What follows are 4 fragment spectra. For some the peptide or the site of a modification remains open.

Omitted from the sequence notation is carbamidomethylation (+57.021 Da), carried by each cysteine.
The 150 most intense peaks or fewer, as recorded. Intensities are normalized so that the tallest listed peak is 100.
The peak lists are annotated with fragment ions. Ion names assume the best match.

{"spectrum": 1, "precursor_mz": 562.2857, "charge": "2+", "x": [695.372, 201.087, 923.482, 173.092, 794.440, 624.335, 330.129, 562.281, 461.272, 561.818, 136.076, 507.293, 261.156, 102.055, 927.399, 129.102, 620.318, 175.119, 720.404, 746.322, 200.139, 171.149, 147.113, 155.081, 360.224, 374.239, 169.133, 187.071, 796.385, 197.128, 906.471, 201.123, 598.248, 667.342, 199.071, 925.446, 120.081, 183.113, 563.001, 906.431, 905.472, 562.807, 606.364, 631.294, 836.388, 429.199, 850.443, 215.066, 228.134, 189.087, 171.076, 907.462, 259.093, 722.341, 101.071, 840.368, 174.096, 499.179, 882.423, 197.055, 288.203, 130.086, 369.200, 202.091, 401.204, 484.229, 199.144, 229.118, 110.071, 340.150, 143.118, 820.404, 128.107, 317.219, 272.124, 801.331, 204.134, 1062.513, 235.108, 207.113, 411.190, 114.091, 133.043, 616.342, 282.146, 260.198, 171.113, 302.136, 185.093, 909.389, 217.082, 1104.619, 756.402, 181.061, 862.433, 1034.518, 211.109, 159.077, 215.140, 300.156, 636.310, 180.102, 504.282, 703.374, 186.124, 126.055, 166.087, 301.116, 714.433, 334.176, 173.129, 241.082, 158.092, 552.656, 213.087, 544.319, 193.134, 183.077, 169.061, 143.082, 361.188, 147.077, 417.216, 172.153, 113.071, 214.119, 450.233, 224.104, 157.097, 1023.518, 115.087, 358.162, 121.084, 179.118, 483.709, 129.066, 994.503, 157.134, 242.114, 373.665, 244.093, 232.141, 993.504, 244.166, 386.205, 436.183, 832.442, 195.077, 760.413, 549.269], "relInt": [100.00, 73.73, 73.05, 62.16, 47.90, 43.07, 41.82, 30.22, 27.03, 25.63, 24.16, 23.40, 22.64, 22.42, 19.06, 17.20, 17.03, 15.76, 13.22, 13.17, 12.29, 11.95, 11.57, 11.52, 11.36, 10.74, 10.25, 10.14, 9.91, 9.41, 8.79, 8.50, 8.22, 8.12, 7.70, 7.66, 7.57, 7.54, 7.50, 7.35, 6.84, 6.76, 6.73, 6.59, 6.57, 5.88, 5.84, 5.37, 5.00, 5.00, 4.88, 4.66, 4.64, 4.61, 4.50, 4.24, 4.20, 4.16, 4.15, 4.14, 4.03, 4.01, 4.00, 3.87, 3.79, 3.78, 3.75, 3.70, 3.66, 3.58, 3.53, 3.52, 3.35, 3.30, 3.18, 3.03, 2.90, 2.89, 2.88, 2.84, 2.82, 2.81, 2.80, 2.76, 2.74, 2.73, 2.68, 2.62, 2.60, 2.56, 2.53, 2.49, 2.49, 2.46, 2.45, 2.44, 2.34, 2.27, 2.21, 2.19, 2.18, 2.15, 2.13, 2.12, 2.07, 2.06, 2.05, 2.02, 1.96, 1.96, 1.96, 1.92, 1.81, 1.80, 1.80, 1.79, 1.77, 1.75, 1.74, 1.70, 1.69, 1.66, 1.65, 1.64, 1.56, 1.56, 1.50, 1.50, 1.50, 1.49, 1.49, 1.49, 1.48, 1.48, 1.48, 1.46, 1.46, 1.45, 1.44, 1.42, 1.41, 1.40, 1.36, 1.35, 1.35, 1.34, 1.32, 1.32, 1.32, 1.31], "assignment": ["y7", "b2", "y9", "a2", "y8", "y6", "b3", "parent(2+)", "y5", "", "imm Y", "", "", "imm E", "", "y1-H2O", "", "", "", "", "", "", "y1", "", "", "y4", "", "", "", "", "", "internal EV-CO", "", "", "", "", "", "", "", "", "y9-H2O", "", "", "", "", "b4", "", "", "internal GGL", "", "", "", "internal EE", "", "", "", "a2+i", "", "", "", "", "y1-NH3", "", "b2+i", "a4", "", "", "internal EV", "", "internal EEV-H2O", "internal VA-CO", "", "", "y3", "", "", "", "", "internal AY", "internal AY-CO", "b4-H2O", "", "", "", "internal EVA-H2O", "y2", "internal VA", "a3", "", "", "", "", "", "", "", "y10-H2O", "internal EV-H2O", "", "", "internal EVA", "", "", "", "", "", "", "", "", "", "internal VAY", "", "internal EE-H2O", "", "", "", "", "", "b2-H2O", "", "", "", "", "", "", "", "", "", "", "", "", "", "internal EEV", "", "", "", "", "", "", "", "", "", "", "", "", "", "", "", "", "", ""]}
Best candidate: AEEVAYSGGLK
Match probability: 75%

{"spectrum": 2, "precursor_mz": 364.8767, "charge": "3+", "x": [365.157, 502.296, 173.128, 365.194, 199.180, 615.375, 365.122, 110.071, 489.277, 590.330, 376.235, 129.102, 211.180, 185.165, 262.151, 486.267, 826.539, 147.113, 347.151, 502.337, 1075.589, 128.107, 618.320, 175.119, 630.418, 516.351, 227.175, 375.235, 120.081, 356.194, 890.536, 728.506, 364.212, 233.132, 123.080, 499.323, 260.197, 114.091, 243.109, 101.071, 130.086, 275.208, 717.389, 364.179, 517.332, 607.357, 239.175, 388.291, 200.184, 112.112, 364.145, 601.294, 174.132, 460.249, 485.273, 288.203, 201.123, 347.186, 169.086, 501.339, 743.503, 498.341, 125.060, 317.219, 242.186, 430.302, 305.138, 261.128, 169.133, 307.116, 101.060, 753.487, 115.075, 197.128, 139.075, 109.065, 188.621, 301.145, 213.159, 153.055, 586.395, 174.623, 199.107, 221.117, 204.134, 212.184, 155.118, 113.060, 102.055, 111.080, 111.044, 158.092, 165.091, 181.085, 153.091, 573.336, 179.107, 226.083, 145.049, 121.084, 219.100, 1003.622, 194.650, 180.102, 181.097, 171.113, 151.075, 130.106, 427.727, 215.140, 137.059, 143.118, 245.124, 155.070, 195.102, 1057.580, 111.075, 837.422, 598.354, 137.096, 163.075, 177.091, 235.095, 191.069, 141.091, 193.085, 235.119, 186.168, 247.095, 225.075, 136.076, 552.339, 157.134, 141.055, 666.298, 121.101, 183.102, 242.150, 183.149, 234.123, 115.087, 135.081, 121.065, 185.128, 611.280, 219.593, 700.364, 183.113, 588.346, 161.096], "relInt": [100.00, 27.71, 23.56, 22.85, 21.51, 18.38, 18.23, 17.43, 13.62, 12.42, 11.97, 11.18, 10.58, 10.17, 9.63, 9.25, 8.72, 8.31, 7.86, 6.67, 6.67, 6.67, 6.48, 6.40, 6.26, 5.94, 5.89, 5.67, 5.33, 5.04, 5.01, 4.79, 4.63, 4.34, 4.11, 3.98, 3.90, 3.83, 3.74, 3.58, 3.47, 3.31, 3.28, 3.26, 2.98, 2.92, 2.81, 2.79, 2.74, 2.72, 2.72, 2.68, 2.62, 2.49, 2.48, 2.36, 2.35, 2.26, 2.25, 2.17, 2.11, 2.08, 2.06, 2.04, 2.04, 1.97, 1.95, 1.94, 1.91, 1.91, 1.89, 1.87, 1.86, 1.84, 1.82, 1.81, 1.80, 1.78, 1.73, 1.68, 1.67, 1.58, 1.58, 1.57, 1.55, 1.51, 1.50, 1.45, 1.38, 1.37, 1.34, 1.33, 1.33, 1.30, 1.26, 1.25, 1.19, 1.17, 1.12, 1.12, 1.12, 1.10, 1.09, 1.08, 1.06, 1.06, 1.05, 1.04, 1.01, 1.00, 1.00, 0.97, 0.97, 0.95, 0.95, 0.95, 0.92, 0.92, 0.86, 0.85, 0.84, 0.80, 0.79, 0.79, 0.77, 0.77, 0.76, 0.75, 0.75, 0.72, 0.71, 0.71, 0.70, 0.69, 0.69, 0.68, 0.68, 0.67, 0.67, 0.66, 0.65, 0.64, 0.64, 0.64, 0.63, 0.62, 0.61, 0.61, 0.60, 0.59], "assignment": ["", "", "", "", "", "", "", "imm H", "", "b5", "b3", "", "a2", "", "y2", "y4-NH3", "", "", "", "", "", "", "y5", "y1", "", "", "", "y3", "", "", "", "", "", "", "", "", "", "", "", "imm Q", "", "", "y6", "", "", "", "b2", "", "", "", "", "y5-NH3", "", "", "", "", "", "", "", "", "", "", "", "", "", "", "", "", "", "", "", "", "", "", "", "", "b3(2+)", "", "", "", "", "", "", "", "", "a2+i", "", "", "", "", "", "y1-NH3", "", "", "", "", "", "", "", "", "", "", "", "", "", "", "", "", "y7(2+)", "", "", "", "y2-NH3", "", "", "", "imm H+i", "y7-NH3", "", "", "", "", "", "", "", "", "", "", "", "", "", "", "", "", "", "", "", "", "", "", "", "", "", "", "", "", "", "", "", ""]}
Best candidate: (+26)-VLHVDQLSR
Match probability: 80%

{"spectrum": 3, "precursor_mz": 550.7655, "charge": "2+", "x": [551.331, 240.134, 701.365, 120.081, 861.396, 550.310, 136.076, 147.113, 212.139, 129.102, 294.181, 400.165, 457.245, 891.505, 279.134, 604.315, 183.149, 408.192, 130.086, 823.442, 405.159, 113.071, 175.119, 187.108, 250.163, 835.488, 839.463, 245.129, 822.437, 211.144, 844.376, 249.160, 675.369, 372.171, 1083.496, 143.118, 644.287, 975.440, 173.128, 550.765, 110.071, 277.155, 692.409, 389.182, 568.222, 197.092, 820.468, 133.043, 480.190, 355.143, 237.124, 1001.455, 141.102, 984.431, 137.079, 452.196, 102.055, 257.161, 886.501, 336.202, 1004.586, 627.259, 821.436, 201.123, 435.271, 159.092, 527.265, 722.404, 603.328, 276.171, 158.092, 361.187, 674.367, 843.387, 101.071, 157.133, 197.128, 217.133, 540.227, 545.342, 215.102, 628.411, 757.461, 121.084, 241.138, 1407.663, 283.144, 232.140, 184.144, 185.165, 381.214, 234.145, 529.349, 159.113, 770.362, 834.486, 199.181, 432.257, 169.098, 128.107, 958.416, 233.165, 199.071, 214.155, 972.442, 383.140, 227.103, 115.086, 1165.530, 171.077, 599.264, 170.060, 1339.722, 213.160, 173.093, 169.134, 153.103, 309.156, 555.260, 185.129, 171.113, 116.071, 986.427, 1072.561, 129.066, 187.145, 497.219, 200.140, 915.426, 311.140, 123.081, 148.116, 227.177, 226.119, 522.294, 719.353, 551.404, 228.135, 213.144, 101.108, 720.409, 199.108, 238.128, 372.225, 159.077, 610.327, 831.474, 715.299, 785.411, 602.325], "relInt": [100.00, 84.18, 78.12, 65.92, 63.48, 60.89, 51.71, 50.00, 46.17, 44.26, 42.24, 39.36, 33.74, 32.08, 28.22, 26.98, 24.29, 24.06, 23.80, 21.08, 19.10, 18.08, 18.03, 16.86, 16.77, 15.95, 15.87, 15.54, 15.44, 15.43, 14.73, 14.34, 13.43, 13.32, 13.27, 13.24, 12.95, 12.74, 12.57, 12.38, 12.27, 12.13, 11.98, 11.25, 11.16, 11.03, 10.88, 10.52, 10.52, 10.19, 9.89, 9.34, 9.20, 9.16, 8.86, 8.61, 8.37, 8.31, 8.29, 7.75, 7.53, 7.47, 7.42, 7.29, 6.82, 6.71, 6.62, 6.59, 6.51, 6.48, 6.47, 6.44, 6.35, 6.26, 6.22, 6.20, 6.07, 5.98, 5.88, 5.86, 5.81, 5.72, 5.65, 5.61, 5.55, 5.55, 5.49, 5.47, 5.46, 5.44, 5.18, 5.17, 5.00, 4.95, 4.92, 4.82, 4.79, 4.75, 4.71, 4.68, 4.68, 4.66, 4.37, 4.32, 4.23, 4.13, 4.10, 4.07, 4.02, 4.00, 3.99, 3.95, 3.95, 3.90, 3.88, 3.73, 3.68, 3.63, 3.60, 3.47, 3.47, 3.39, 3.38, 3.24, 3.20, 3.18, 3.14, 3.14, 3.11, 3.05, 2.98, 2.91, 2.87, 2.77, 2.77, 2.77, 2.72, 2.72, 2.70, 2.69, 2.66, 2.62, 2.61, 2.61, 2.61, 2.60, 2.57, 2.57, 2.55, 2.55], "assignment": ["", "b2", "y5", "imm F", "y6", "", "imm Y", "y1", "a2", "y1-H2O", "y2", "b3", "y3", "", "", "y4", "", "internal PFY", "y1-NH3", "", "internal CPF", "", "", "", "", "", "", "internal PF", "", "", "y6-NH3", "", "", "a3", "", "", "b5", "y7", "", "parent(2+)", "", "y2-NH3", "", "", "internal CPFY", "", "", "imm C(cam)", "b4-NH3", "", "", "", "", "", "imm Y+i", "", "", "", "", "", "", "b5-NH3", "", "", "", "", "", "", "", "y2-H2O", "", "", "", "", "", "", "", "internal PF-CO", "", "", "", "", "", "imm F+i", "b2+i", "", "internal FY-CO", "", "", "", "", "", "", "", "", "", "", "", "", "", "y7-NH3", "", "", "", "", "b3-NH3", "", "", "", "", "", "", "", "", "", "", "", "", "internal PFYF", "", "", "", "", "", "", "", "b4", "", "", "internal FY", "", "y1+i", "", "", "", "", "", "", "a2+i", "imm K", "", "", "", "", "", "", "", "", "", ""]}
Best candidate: (+26)-VNCPFYFK
Match probability: 85%
Explained intensity: 48%

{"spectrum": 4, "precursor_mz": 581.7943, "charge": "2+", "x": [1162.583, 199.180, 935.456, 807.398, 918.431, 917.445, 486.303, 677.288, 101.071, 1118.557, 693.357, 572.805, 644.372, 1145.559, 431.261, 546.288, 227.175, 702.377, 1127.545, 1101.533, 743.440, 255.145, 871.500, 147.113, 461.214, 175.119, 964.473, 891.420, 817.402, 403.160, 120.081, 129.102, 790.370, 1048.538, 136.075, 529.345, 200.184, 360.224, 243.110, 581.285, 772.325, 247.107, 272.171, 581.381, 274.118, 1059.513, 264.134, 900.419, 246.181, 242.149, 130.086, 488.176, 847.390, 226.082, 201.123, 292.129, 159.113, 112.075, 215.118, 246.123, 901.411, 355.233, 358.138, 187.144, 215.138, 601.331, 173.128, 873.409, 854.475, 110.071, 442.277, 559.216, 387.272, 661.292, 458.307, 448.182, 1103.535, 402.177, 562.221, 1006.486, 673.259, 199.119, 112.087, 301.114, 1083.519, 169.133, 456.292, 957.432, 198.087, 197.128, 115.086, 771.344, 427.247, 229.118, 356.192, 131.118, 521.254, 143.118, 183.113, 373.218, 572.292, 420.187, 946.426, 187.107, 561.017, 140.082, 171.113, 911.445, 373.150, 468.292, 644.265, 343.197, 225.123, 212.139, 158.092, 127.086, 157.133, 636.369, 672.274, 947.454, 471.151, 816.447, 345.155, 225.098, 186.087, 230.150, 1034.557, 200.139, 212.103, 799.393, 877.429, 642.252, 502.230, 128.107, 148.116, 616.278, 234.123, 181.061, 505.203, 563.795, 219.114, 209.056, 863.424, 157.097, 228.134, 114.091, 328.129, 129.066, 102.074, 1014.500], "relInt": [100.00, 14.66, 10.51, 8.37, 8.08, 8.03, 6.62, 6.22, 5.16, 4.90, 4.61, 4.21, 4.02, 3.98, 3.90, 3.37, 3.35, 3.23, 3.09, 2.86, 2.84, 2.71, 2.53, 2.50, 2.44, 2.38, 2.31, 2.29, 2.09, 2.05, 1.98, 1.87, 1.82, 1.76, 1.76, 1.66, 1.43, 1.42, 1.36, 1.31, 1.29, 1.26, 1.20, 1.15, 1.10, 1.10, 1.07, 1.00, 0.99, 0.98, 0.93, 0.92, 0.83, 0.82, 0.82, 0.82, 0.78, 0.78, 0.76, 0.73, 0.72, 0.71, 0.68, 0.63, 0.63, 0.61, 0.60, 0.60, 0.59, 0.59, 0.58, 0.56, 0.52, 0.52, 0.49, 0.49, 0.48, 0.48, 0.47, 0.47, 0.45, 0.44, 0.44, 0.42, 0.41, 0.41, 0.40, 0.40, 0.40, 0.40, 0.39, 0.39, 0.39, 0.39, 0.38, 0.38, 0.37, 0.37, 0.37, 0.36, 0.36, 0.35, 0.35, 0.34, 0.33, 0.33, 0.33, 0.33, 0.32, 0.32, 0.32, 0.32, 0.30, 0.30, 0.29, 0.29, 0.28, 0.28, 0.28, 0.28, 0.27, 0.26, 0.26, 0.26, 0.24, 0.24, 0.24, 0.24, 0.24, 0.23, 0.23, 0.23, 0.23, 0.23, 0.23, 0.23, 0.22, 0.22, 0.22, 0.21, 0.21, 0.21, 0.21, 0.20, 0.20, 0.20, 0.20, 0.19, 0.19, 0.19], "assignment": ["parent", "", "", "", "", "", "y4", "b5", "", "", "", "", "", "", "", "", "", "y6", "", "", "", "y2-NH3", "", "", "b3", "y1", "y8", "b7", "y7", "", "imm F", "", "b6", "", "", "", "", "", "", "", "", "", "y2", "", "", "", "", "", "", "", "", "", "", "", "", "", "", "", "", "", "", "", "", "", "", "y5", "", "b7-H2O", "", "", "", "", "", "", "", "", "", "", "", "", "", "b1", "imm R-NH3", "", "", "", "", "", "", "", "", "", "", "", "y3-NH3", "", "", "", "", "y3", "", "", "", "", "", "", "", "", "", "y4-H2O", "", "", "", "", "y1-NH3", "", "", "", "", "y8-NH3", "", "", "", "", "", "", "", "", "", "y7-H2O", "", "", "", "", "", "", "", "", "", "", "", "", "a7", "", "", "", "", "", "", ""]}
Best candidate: (ac)-RFDTDLTPR
Match probability: 35%

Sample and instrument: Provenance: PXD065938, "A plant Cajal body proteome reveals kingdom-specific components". The specimen is from Nicotiana benthamiana. The study isolates plant Cajal bodies from Nicotiana benthamiana leaves by fluorescence-activated nuclei and particle sorting of coilin-GFP-labelled particles and profiles them by label-free proteomics against nuclear input and negative-control samples. TurboID proximity labelling with Cajal body proteins as baits, against free TurboID, complements the isolated proteome. The deposited runs are search-engine peak list partitions, each pooling spectra from all samples of one experiment. Digestion was done with trypsin. The peak lists were processed by MaxQuant, which moves fragments of known charge to their 1+ m/z.